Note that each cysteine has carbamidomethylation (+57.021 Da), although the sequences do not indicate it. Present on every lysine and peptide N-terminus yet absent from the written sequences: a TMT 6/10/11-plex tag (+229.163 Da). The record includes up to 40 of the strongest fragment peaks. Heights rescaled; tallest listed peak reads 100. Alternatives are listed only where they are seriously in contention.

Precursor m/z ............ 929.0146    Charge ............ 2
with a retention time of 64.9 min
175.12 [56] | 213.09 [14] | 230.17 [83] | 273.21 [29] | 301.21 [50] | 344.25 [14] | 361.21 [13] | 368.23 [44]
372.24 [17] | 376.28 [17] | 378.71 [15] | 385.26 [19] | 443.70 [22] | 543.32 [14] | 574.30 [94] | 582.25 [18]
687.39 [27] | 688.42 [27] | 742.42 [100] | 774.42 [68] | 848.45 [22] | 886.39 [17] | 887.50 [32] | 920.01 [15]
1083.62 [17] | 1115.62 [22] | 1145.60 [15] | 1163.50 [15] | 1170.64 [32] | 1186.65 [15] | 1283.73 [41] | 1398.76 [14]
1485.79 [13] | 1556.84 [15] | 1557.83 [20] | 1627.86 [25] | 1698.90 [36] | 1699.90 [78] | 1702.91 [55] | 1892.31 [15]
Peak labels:
* 175.12 = y(1) +R
* 385.26 = y(3) +PL
* 543.32 = y(5) +SA
* 742.42 = y(7) +AQ
* 1083.62 = y(10) +LLD
* 1170.64 = y(11) +S
* 1283.73 = y(12) +I
* 1398.76 = y(13) +D
* 1485.79 = y(14) +S
* 1556.84 = y(15) +A
* 301.21 = b(1) +A
* 372.24 = b(2) +A
* 574.30 = b(4) +SD
* 687.39 = b(5) +I
* 774.42 = b(6) +S
* 887.50 = b(7) +L
* 1115.62 = b(9) +LD
* 1186.65 = b(10) +A
* 368.23 = y(3)-NH3
* 273.21 = a(1)
* 344.25 = a(2)
* 920.01 = precursor-H2O 2+
* 230.17 = tag ion
* 1557.83 = y(15) isotope
Top candidate: AASDISLLDAQSAPLR [secure]
Modified residues: only the fixed ones
Formula: C77[13C]4H138N21[15N]O27
Backbone bonds with an ion: 12 of 15
Order not fixed by the main ion series: L8-D9, S12-A13, P14-L15

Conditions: The sample comes from Homo sapiens. The sample: strain: SK-N-SH; material: cells; extract: streptavidin enrichment of probe-labelled proteins, tryptic peptides; fraction: fraction 3. Digestion enzyme: trypsin. Mass spectrometer Orbitrap Fusion, fragmentation HCD.